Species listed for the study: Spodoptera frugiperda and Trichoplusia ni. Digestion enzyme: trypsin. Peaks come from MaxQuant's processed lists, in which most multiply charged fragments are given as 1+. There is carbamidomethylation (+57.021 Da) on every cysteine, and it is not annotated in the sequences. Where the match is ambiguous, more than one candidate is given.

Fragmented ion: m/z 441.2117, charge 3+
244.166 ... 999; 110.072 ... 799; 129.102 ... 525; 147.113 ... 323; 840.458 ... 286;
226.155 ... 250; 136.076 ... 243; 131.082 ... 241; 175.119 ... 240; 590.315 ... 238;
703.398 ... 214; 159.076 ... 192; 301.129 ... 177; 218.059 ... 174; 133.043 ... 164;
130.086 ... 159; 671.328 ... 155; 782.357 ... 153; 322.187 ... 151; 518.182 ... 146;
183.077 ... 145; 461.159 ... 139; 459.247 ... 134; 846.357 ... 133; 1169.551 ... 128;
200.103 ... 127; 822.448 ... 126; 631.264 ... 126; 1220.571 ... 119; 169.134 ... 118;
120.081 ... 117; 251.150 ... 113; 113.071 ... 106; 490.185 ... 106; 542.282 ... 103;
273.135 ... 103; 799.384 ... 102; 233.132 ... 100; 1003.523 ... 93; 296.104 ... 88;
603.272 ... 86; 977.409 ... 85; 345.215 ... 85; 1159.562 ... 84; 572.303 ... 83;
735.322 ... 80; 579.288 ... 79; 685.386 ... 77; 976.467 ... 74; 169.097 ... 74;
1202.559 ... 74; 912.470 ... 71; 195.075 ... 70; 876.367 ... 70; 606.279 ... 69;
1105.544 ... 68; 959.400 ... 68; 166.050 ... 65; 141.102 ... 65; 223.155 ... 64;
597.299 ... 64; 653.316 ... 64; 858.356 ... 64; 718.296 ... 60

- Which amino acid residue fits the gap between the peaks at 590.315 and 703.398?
  Observed difference: 113.083. Matching residue: leucine or isoleucine (L/I). Residue mass: 113.084.

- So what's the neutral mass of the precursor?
  1320.613 Da, calculated as (m/z − 1.00728) × 3.

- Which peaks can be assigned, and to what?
  147.113 [y1], 244.166 [y2], 345.215 [y3], 590.315 [y6], 703.398 [y7], 840.458 [y8], 1003.523 [y9], 1220.571 [y11], 159.076 [b2], 977.409 [b9], 129.102 [y1-H2O], 130.086 [y1-NH3], 226.155 [y2-H2O], 572.303 [y6-H2O], 685.386 [y7-H2O], 822.448 [y8-H2O], 1202.559 [y11-H2O], 959.400 [b9-H2O], 131.082 [a2], 218.059 [internal GC], 223.155 [internal HL-CO], 251.150 [internal HL], 273.135 [internal YH-CO], 301.129 [internal YH], 461.159 [internal CYH], 518.182 [internal GCYH], 110.072 [imm(H)], 133.043 [imm(C(cam))], 136.076 [imm(Y)]

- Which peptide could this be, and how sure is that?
    TGCYHLSSATPK (99%)